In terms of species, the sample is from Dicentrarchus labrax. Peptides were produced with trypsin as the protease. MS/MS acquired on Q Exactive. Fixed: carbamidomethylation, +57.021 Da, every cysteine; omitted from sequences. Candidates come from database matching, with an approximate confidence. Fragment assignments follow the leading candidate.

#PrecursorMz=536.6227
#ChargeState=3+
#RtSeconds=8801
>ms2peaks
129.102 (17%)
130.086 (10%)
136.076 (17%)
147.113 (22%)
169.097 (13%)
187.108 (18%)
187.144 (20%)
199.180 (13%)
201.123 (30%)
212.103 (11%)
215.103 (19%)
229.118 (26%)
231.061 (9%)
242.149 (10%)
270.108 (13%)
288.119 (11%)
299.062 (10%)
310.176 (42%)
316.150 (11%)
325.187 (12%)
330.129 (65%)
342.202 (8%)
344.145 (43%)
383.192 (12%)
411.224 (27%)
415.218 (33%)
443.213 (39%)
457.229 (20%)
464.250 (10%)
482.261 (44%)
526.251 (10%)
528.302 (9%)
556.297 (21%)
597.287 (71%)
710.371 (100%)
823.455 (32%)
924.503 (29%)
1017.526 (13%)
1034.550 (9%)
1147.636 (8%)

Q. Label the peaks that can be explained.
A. y6 (710.371), y5 (597.287), b3 (330.129), y4 (482.261), internal-DDI (344.145), y2 (310.176), b4 (443.213), a4 (415.218), y7 (823.455), internal-DI-CO (201.123), y8 (924.503), y3 (411.224), internal-DI (229.118), y1 (147.113), b5 (556.297), internal-DDIL (457.229), b2 (215.103), a2 (187.108), y1-H2O (129.102), immonium Y (136.076), internal-DAT-H2O (270.108), internal-DAT (288.119), internal-LQ (242.149), y1-NH3 (130.086), y4-H2O (464.250), internal-DD (231.061), a5 (528.302), y9-H2O (1034.550), internal-DIL (342.202), y10-H2O (1147.636)

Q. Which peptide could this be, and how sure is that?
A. VDDILQTLIDATYK (confidence 0.99)